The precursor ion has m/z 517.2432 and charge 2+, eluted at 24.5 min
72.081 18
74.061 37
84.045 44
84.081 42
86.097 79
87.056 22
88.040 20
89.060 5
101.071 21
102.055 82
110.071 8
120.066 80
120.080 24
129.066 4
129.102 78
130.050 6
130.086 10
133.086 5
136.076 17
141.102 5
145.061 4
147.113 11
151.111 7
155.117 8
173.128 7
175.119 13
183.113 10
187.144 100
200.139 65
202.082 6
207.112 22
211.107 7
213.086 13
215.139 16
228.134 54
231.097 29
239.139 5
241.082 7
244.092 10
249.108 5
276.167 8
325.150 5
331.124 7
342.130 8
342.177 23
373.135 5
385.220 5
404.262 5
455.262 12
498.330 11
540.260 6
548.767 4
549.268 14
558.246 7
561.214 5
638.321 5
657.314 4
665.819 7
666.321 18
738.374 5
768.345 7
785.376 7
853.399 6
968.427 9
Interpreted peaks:
102.055: y1-H2O
120.066: y1
86.097: imm. L/I
200.139: a2
228.134: b2
84.045: imm. E-H2O
74.061: imm. T
231.097: y2-H2O
342.177: b3
87.056: a1
455.262: b4
244.092: internal NE
331.124: internal SNE
211.107: b2-NH3
785.376: b7
768.345: b7-NH3
202.082: internal SN
561.214: y5-H2O
325.150: b3-NH3
373.135: internal NEE
638.321: b6-H2O
249.108: y2
Plausible peptides:
* NLNLSNEET (near certain)
Mods: none; Theoretical neutral mass: 1032.4724 Da; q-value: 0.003; Source protein: Partner and localizer of BRCA2 (PALB2, Q86YC2); Cleavage: one end was not made by the enzyme; Order not fixed by the main ion series: N1-L2, S5-E7

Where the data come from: This sample is of Homo sapiens origin. Proteins were subjected to digestion with trypsin. Instrument = Q Exactive; fragmentation = HCD.